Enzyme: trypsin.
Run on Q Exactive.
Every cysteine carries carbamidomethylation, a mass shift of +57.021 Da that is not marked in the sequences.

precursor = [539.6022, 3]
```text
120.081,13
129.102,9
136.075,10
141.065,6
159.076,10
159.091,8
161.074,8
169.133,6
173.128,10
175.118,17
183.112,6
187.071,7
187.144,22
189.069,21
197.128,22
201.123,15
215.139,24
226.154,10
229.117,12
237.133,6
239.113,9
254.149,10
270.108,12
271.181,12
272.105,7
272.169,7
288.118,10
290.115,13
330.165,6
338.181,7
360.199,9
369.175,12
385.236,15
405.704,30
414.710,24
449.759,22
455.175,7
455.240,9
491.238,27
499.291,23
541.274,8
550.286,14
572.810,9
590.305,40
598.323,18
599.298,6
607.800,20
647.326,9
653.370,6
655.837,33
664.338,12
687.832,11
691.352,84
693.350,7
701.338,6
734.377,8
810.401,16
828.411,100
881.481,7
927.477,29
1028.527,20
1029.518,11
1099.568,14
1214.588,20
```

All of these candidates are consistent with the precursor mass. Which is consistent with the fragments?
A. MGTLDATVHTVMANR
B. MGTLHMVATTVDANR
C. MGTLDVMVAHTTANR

Option A. Matched b and y ions stand at 16 for A, 8 for B and 9 for C.

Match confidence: firm, 99%
What each peak is:
175.12	y1
360.20	y3
491.24	y4
590.31	y5
691.35	y6
828.41	y7
414.71	y7(2+)
927.48	y8
1028.53	y9
1099.57	y10
550.29	y10(2+)
1214.59	y11
607.80	y11(2+)
664.34	y12(2+)
189.07	b2
290.12	b3
810.40	y7-H2O
405.70	y7-H2O(2+)
455.24	y8-H2O(2+)
734.38	y14-H2O(2+)
272.11	b3-H2O
161.07	a2
141.07	internal GT-H2O
159.08	internal GT
173.13	internal TV-CO
183.11	internal TV-H2O
187.07	internal DA
187.14	internal TL-CO
197.13	internal TL-H2O
201.12	internal TV
215.14	internal TL
229.12	internal LD
237.13	internal VH
239.11	internal HT
270.11	internal DAT-H2O
288.12	internal DAT
330.17	internal TLD
338.18	internal TVH